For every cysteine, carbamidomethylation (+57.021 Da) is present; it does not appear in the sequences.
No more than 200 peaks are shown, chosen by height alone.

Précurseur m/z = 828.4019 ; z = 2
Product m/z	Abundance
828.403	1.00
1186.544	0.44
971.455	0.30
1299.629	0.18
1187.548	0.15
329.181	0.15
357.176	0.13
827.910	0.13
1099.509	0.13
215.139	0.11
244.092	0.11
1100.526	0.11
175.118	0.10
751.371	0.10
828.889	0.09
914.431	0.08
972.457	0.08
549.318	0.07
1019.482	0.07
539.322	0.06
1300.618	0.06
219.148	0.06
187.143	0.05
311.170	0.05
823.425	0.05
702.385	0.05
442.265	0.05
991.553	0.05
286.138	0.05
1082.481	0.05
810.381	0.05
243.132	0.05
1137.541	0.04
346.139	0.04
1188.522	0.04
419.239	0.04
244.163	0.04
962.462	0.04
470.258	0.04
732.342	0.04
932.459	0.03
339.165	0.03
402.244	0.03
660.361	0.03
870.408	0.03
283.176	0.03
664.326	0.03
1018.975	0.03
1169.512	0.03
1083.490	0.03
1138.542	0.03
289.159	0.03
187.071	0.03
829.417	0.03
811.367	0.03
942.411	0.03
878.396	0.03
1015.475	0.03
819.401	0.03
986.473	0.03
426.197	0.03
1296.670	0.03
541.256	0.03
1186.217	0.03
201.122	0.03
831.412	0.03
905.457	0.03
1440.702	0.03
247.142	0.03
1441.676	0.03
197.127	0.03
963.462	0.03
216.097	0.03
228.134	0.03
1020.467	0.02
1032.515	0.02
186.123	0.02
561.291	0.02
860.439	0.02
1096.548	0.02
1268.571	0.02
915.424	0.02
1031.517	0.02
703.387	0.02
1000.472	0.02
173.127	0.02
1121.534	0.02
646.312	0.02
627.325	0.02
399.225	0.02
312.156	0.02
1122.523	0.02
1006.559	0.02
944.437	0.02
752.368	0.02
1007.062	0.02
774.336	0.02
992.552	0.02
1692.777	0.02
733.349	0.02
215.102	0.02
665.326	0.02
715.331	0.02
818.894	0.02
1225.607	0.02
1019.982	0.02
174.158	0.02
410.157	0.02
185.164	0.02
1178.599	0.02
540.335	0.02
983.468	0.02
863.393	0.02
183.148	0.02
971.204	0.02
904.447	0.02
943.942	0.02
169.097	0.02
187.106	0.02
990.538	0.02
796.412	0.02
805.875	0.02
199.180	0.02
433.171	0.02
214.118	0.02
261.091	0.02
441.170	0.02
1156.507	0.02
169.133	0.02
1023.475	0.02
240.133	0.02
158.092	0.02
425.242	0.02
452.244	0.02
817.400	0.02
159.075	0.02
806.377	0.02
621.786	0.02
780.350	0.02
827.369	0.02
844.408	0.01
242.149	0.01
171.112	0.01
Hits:
- ADGLLSQGYSDFINR (0.99)
Theoretical neutral mass: 1654.7951 Da; Explained intensity: 53%; Protein: ATP-dependent RNA helicase (Ddx1, A0A8C2M6G7); Order taken from the database: A1-D2, S10-D11
Assignments: 828.403 is p^2; 1186.544 is y10; 971.455 is y8; 1299.629 is y11; 1187.548 is y10+i; 329.181 is a4; 357.176 is b4; 1099.509 is y9; 244.092 is b3; 175.118 is y1; 751.371 is y6; 914.431 is y7; 972.457 is y8+i; 549.318 is y4; 442.265 is a5; 286.138 is internal DGL; 1082.481 is y9-NH3; 470.258 is b5; 339.165 is b4-H2O; 402.244 is y3; 1169.512 is y10-NH3; 1083.490 is y9-NH3+i; 289.159 is y2; 187.071 is b2; 819.401 is p-H2O^2; 541.256 is y9-H2O^2; 201.122 is internal LS; 216.097 is a3; 228.134 is internal IN; 173.127 is internal LS-CO; 399.225 is internal DGLL; 752.368 is y6+i; 158.092 is y1-NH3; 452.244 is b5-H2O; 159.075 is a2; 171.112 is internal GL

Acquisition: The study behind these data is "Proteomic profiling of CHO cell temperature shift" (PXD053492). The analysed material came from Cricetulus griseus. Sample conditions: strain: CHO-K1 (monoclonal antibody producing); material: cells; medium: SFM-II; treatment: temperature shift to 31 °C. The enzyme used for digestion was trypsin. Peptides were fragmented with HCD and the spectra were recorded on Orbitrap Eclipse.